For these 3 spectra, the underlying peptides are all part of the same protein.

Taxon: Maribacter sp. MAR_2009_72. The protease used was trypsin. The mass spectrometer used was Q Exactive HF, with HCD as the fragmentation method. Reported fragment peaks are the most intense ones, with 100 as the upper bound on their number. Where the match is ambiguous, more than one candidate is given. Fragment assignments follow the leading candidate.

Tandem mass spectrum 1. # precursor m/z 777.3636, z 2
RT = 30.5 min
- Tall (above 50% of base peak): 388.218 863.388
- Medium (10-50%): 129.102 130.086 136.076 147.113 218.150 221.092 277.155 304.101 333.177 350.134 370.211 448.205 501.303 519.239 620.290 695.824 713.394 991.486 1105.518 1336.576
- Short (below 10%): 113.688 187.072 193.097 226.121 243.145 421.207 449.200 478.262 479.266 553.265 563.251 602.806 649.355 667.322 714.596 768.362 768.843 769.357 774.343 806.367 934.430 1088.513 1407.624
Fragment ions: 147.113 = y1, 218.150 = y2, 333.177 = y3, 448.205 = y4, 519.239 = y5, 620.290 = y6, 806.367 = y7, 863.388 = y8, 991.486 = y9, 1105.518 = y10, 553.265 = y10 2+, 602.806 = y11 2+, 667.322 = y12 2+, 695.824 = y13 2+, 221.092 = b2, 350.134 = b3, 449.200 = b4, 563.251 = b5, 934.430 = b8, 1336.576 = b12, 1407.624 = b13, 129.102 = y1-H2O, 130.086 = y1-NH3, 1088.513 = b10-H2O, 193.097 = a2, 421.207 = a4, 768.362 = prec-H2O 2+, 768.843 = prec-NH3 2+, 187.072 = int(GE), 243.145 = int(NK), 136.076 = imm(Y)
Best candidate: YGEVNKGWTADDAK, probability 99%

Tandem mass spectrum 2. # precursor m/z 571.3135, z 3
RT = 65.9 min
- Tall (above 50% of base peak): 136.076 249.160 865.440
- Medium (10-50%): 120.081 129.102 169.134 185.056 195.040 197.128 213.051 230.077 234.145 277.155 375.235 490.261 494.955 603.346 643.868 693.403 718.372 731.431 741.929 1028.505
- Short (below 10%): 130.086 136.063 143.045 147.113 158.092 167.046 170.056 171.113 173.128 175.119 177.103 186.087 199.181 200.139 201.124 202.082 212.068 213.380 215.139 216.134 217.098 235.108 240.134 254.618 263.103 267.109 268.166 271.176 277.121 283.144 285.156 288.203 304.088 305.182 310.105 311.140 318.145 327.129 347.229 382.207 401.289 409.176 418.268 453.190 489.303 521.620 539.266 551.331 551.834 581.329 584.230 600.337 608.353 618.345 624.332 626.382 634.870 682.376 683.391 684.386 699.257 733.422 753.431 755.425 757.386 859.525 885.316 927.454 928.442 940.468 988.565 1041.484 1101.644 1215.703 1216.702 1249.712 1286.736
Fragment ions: 147.113 = y1, 234.145 = y2, 305.182 = y3, 418.268 = y4, 489.303 = y5, 618.345 = y6, 731.431 = y7, 859.525 = y8, 988.565 = y9, 1101.644 = y10, 551.331 = y10 2+, 1215.703 = y11, 608.353 = y11 2+, 1286.736 = y12, 643.868 = y12 2+, 693.403 = y13 2+, 741.929 = y14 2+, 494.955 = y14 3+, 230.077 = b2, 327.129 = b3, 129.102 = y1-H2O, 130.086 = y1-NH3, 216.134 = y2-H2O, 201.124 = y4-NH3 2+, 600.337 = y6-H2O, 634.870 = y12-H2O 2+, 733.422 = y14-NH3 2+, 212.068 = b2-H2O, 213.051 = b2-NH3, 310.105 = b3-NH3, 409.176 = b4-NH3, 202.082 = a2, 268.166 = int(PVA), 285.156 = int(VAN), 382.207 = int(NPVA), 624.332 = int(PVANIE), 551.834 = y10 2+ isotope, 1216.702 = y11 isotope
Best candidate: DNPVANIEKLEALASK, probability 99%
Another precursor seems to contribute: LYFDIDSIR, 2+, precursor 571.30. Ions: 175.119 = y1, 277.155 = b2, 288.203 = y2, 375.235 = y3, 490.261 = y4, 603.346 = y5, 718.372 = y6, 865.440 = y7, 1028.505 = y8

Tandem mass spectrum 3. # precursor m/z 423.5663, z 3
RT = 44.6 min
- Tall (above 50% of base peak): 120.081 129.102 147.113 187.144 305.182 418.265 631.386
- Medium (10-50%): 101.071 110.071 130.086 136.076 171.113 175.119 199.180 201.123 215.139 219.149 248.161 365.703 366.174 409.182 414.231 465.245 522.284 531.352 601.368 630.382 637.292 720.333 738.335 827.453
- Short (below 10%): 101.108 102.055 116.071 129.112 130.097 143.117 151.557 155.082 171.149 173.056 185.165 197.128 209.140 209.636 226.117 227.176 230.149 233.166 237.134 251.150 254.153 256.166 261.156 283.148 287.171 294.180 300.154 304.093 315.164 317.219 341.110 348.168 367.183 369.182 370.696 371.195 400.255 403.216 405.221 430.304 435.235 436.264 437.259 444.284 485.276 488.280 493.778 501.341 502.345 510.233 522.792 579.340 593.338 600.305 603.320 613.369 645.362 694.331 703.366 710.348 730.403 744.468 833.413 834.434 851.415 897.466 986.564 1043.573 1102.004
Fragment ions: 147.113 = y1, 248.161 = y2, 305.182 = y3, 418.265 = y4, 209.636 = y4 2+, 531.352 = y5, 366.174 = b3, 465.245 = b4, 637.292 = b6, 738.335 = b7, 851.415 = b8, 129.102 = y1-H2O, 130.086 = y1-NH3, 230.149 = y2-H2O, 116.071 = y2-NH3 2+, 287.171 = y3-H2O, 400.255 = y4-H2O, 730.403 = y7-NH3, 365.703 = y7-NH3 2+, 348.168 = b3-H2O, 720.333 = b7-H2O, 833.413 = b8-H2O, 201.123 = a2, 710.348 = a7, 143.117 = int(IG-CO), 171.113 = int(IG), 173.056 = int(GD), 187.144 = int(TI-CO), 197.128 = int(TI-H2O), 199.180 = int(II-CO), 209.140 = int(HV-CO), 215.139 = int(TI), 227.176 = int(II), 237.134 = int(HV), 251.150 = int(IH), 409.182 = int(HVGD), 101.108 = imm(K), 110.071 = imm(H)
Best candidate: DIHVGDTIIGTK, probability 99%

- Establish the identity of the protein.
  argininosuccinate synthase (SAMN05192540_0694, A0A1H4K0Z5, Maribacter dokdonensis).

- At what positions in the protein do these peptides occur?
  DNPVANIEKLEALASK (230-245), DIHVGDTIIGTK (251-262), YGEVNKGWTADDAK (362-375).

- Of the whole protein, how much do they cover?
  covered=42; length=395 residues; coverage=11%